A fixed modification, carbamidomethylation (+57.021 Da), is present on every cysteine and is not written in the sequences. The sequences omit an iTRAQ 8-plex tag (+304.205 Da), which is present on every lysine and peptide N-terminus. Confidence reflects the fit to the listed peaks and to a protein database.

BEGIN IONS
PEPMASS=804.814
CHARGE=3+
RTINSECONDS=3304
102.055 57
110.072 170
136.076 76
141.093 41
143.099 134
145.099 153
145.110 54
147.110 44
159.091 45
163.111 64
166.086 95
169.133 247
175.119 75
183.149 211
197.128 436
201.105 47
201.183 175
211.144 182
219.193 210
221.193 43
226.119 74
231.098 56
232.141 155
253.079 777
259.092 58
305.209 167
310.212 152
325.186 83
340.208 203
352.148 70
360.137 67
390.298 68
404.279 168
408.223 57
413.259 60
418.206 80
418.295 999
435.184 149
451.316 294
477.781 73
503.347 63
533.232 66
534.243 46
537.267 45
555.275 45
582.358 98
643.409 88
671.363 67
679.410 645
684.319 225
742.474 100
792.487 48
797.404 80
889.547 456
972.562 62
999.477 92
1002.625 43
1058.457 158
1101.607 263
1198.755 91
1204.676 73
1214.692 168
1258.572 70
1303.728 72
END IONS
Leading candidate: IPQVTEEIPVLPLPMK
How sure: 99%
Could also be: none close
Calculated monoisotopic mass: 2411.4323 Da
Backbone bonds with an ion: 12 of 15
Protein match: KASH domain-containing protein (C7M84_000350, A0A423TWS3)
Residues: 7677-7692
Protein's organism: Penaeus vannamei
Order not shown by the fragments: P2-Q3, T5-E6, P9-V10
Labelled peaks: 451.316 = y1, 582.358 = y2, 679.410 = y3, 340.208 = y3²⁺, 792.487 = y4, 889.547 = y5, 1002.625 = y6, 1198.755 = y8, 418.295 = b1, 643.409 = b3, 742.474 = b4, 972.562 = b6, 1101.607 = b7, 1214.692 = b8, 390.298 = a1, 310.212 = IPV internal, 325.186 = PQV internal, 360.137 = TEE internal, 555.275 = PQVTE internal, 684.319 = PQVTEE internal, 102.055 = Imm-E, 305.209 = whole tag

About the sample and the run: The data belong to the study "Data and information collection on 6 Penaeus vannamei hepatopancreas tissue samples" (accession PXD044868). The sample is from Penaeus vannamei. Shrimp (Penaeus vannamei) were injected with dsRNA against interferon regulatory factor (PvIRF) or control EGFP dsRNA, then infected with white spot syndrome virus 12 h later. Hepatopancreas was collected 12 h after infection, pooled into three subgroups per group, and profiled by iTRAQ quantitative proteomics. Sample details: material: hepatopancreas; treatment: white spot syndrome virus infection; time: 12 h post infection. The protein sample was treated with trypsin for digestion. Spectra from Q Exactive HF.